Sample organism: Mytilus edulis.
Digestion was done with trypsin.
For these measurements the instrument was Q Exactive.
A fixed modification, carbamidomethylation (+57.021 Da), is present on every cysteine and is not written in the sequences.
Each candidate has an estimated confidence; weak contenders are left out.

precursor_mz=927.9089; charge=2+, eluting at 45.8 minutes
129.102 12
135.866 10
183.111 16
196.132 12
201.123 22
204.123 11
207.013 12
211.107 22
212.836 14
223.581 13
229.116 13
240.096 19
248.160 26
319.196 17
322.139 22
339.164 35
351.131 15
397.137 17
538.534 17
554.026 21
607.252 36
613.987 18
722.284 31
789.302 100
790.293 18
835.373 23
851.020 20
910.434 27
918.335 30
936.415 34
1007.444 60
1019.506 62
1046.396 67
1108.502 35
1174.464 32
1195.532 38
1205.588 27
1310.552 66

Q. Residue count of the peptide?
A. Number of residues: 17.

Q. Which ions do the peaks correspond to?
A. 248.16 -> y_2 +TK, 607.25 -> y_5 +DED, 722.28 -> y_6 +D, 835.37 -> y_7 +I, 936.42 -> y_8 +T, 1007.44 -> y_9 +A, 1108.50 -> y_10 +T, 1195.53 -> y_11 +S, 1310.55 -> y_12 +D, 229.12 -> b_2 +EV, 129.10 -> y_1-H2O, 211.11 -> b_2-H2O, 339.16 -> b_3-H2O, 201.12 -> a_2

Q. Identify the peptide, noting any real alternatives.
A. EVQSTDSTATIDDEDTK - 99%

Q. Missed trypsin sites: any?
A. It has none.

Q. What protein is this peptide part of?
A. calcium/calmodulin-dependent protein kinase (MEDL_34569, A0A8S3SJZ9), residues 264 to 280.

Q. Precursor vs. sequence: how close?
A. We calculate m/z 927.9080, so the error is +1.0 ppm.